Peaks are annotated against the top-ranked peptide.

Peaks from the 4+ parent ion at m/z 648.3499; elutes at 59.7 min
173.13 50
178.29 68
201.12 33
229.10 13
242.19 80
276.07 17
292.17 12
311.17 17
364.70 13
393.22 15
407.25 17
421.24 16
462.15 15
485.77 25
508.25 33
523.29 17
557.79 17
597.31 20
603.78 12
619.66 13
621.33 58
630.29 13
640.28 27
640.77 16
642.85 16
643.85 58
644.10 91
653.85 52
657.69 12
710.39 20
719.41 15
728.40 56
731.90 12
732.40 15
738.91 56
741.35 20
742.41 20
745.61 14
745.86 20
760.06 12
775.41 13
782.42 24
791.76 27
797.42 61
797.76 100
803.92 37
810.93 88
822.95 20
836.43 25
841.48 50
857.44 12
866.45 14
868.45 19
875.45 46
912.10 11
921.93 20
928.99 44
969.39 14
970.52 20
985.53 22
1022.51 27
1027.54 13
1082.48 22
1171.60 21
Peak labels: none
Proposed peptide: no peptide assigned

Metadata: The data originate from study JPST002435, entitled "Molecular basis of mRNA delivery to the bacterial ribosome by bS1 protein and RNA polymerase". Taxonomy: Escherichia coli. Experimental condition: fraction: peptide SEC fraction 7. The peptides come from proteins digested with trypsin. The instrument in this experiment was Orbitrap Fusion Lumos; ions were fragmented by HCD.